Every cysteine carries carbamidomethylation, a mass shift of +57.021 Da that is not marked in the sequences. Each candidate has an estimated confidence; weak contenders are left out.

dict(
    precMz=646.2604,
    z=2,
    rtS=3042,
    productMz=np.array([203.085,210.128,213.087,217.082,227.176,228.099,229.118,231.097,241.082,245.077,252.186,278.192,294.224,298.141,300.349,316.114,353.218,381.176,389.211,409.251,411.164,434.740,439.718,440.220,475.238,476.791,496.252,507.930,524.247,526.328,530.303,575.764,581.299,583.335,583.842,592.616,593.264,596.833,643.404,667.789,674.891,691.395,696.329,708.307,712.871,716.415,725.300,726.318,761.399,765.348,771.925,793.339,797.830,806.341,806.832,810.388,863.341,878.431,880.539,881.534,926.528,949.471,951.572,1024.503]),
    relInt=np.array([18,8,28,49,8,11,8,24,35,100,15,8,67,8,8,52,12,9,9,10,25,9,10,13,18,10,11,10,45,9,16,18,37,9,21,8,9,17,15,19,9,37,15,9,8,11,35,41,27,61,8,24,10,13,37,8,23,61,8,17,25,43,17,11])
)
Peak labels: y2 at 294.22, y3 at 409.25, y5 at 581.30, y6 at 696.33, b2 at 245.08, b3 at 316.11, y7-H3PO4 at 765.35, y8-H3PO4 at 878.43, y8-H3PO4 2+ at 439.72, y9-H3PO4 at 949.47, y9-H3PO4 2+ at 475.24, a2 at 217.08
Suggested sequence: DEALS(+79.97)DGDDLR(+6.02) - very high, 99%
Modifications: phosphorylation on S5 and a heavy SILAC label on R11 | Molecular formula: C41[13C]6H77N14O26P | Calculated monoisotopic mass: 1290.5072 Da | Mass error: -0.8 ppm | Bonds covered: 6 of 10 | Protein match: DNA repair protein complementing XP-C cells (XPC, Q01831) | Measured neutral mass: 1290.506 Da | Order not shown by the fragments: D1-E2, L4-S5, G7-D8, L10-R11

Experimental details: Derived from Homo sapiens. The sample: strain: Jurkat (CD22BBz CAR clone) co-incubated with NALM6; material: cells; time: 15 min co-incubation; extract: phosphopeptides (TiO2 and Fe-NTA enrichment); fraction: high pH fraction 6. Digestion was done with trypsin. Spectra from Q Exactive HF-X, fragmentation method HCD.